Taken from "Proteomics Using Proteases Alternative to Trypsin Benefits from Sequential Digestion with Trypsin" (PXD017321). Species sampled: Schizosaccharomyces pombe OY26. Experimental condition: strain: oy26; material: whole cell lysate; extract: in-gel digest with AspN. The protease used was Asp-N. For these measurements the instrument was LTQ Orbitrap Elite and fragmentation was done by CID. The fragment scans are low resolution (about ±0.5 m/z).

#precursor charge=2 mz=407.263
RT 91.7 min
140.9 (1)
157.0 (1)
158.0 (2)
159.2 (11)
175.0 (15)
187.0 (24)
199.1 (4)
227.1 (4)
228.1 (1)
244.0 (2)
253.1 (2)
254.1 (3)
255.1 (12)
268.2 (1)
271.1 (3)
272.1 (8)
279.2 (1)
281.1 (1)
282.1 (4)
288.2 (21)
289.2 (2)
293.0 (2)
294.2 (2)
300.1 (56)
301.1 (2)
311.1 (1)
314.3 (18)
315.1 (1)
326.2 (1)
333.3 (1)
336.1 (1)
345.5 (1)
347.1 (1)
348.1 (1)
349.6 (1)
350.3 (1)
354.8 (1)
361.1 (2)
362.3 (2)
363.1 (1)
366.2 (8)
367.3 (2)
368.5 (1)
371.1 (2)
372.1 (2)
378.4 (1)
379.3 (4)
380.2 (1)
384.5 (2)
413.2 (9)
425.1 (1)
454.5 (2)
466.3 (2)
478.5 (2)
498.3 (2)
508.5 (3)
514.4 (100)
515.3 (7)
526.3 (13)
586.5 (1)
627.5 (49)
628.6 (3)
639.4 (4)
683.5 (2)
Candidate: DALLLIR, probability 85% / DALLLLR, probability 15%
Leucine and isoleucine cannot be told apart here.
Modified residues: none; Elemental formula: C37H68N10O10; Theoretical neutral mass: 812.5120 Da; Matched intensity: 78%; Bonds covered: 5 of 6
Fragment ions, taking the likeliest candidate:
mz,ion
159.2,a2
175.0,y1
187.0,b2
271.1,y2-NH3
272.1,a3
282.1,b3-H2O
288.2,y2
300.1,b3
314.3,y5(2+)
413.2,b4
498.3,a5
514.4,y4
515.3,y4 M+1
526.3,b5
627.5,y5
628.6,y5 M+1
639.4,b6